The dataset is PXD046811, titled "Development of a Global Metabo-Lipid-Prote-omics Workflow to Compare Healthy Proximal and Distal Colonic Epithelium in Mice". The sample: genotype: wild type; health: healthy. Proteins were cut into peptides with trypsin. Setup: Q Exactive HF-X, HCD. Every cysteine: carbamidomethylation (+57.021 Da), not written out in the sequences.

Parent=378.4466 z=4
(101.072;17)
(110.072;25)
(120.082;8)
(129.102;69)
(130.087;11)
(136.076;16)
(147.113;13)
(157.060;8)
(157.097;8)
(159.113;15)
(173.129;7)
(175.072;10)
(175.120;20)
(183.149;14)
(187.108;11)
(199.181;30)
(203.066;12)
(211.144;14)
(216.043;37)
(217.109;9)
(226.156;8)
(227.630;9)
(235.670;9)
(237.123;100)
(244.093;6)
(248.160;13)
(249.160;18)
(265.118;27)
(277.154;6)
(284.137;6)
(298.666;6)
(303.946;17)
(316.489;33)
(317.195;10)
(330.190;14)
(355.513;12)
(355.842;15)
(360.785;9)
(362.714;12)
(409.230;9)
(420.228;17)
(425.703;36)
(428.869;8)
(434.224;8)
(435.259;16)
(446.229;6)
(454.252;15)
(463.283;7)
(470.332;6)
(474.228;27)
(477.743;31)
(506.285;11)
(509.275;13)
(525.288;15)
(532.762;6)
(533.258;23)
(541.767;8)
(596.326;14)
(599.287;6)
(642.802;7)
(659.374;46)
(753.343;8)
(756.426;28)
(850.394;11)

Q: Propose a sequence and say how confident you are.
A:
#1 LLSDQN(+0.98)DKAAHAAR (secure, 98%)

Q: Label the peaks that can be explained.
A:
- y9++, 477.743
- a2, 199.181
- immonium H, 110.072
- y10-NH3++, 533.258
- y1, 175.120
- y8++, 420.228
- immonium Q, 101.072
- y5, 525.288
- y4, 454.252
- y6, 596.326
- y7++, 362.714
- y3, 317.195
- y4++, 227.630
- y12+++, 428.869
- y10++, 541.767
- y12++, 642.802
- y6++, 298.666
- y11++, 599.287
- y10-H2O++, 532.762
- b13+++, 446.229

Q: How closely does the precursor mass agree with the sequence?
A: That is an error of +2.5 ppm, since the calculated m/z is 378.4457.